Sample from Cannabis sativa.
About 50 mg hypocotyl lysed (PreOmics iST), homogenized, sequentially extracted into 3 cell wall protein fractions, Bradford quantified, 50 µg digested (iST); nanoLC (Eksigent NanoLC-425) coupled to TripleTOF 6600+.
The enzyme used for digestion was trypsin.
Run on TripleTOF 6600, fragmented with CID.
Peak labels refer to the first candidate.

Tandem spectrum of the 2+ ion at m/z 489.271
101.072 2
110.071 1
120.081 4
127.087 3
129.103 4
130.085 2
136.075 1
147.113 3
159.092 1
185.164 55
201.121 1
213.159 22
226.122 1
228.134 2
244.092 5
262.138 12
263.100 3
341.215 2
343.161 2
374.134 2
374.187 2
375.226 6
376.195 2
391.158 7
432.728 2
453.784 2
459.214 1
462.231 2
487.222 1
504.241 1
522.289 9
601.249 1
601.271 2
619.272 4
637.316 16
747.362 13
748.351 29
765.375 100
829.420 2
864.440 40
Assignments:
| m/z | ion |
|---|---|
| 765.375 | y6+ |
| 185.164 | a2+ |
| 864.440 | y7+ |
| 748.351 | y6-NH3+ |
| 213.159 | b2+ |
| 637.316 | y5+ |
| 747.362 | y6-H2O+ |
| 262.138 | y2+ |
| 522.289 | y4+ |
| 391.158 | internal-QDF |
| 375.226 | y3+ |
| 244.092 | internal-QD |
| 120.081 | imm(F) |
| 129.103 | y1-H2O+ |
| 147.113 | y1+ |
| 263.100 | internal-DF |
| 228.134 | internal-VQ |
| 341.215 | b3+ |
| 130.085 | y1-NH3+ |
| 343.161 | internal-VQD |
| 432.728 | y7++ |
| 374.187 | y6-H2O++ |
| 504.241 | internal-QDFI |
Interpretation: IVQDFIDK (confident)
Mods: none | Calculated mass: 976.5229 Da | Backbone bonds with an ion: 7 of 7 | Measured neutral mass: 976.527 Da | Residues whose order the peaks leave open: none